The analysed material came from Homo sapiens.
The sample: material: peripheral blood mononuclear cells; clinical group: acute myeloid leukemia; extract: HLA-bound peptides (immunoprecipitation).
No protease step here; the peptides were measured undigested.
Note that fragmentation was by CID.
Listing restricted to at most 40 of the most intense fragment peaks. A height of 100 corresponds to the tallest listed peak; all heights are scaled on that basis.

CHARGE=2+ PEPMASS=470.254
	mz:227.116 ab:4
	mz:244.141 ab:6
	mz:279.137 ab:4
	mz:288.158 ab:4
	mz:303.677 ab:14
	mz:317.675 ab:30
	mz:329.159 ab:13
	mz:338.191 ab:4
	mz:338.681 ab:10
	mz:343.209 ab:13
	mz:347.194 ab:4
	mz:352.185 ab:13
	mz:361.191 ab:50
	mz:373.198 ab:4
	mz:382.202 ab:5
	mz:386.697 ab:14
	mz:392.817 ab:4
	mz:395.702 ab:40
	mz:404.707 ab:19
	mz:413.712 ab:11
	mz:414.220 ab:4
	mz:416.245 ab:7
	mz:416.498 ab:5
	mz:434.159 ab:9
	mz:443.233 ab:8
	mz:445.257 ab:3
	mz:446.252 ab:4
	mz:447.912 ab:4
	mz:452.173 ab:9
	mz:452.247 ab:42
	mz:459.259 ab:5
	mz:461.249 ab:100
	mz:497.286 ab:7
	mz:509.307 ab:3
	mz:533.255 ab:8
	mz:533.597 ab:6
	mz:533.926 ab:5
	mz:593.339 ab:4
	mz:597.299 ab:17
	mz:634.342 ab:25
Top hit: SRVPGHSSL, probability 0.99
Modifications: none
Matched intensity: 61%
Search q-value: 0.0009
Observed mass: 938.493 Da
What each peak is: y6 597.30, b2 244.14, b3 343.21, b5 497.29, b6 634.34, b6²⁺ 317.68, b7²⁺ 361.19, b8²⁺ 404.71, y3-H2O 288.16, b2-NH3 227.12, b7-H2O²⁺ 352.19, b8-H2O²⁺ 395.70, precursor-H2O²⁺ 461.25